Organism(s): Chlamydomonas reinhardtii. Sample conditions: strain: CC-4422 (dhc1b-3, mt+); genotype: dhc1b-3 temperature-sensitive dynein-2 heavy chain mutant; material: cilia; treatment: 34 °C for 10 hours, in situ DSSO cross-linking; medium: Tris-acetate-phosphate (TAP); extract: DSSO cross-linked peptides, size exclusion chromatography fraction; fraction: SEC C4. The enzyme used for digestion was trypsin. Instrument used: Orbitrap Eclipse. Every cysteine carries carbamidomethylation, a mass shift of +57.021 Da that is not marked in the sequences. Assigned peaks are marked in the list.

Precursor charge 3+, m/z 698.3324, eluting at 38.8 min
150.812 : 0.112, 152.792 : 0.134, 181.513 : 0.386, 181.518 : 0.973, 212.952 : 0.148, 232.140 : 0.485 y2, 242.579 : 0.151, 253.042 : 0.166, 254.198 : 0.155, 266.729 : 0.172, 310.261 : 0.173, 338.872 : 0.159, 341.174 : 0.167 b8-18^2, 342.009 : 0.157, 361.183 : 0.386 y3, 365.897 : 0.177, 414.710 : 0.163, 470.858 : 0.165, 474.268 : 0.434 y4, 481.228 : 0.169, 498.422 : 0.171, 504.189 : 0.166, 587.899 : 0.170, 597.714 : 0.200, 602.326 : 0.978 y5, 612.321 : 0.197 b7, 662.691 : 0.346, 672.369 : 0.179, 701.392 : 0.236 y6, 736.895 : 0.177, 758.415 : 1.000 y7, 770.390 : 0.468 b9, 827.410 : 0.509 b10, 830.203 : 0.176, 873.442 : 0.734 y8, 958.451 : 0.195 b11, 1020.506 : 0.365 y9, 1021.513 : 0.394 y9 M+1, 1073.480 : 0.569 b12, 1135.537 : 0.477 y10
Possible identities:
  RAGQGAASAGMDFDGVQLEGR (0.99)
Chemical formula: C85H137N29O31S
Error: -0.1 ppm
Matched intensity: 60%
Backbone bonds with an ion: 12 of 20
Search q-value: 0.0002
Protein match: Kinesin-like protein KIN-8B (CHLRE_13g602400v5, A0A2K3D1C7)
Taxon: Chlamydomonas reinhardtii
Neutral mass: 2091.975 Da